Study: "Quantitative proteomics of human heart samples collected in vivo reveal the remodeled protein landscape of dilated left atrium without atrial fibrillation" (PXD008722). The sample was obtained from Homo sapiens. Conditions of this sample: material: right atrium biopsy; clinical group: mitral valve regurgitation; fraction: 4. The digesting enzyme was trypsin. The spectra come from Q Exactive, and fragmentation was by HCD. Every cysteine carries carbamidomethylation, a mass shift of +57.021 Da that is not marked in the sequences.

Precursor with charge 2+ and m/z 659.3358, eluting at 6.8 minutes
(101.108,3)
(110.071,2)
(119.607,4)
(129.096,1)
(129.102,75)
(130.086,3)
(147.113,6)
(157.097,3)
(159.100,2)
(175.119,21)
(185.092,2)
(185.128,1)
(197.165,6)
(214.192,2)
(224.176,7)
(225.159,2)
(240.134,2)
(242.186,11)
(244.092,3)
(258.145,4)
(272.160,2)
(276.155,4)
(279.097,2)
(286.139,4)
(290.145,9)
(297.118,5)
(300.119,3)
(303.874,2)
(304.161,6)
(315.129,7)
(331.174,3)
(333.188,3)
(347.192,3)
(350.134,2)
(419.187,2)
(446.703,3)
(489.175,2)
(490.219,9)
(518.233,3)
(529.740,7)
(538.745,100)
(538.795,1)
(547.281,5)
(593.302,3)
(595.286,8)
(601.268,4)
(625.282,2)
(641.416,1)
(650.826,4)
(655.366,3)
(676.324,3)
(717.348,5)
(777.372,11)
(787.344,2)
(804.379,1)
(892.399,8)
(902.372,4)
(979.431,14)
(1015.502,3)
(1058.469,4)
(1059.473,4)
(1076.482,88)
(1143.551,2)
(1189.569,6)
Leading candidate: KLPSDTEKEDR
Reliability: 99%
Molecular formula: C54H92N16O22; Error: -0.1 ppm; Matched intensity: 66%; Bond coverage: 10 of 10; Source protein: Reticulon-4 (RTN4, Q9NQC3); Residues: 980-990; Species: Homo sapiens; Order taken from the database: none
Peak identities: {"175.119": "y1", "290.145": "y2", "419.187": "y3", "547.281": "y4", "676.324": "y5", "777.372": "y6", "892.399": "y7", "446.703": "y7++", "979.431": "y8", "490.219": "y8++", "1076.482": "y9", "538.745": "y9++", "1189.569": "y10", "595.286": "y10++", "242.186": "b2", "1143.551": "b10", "1058.469": "y9-H2O", "529.740": "y9-H2O++", "224.176": "b2-H2O", "225.159": "b2-NH3", "101.108": "a1", "214.192": "a2", "650.826": "p-NH3++", "157.097": "int PS-CO", "185.092": "int PS", "240.134": "int EK-H2O", "258.145": "int EK", "300.119": "int PSD", "1059.473": "y9-H2O 13C"}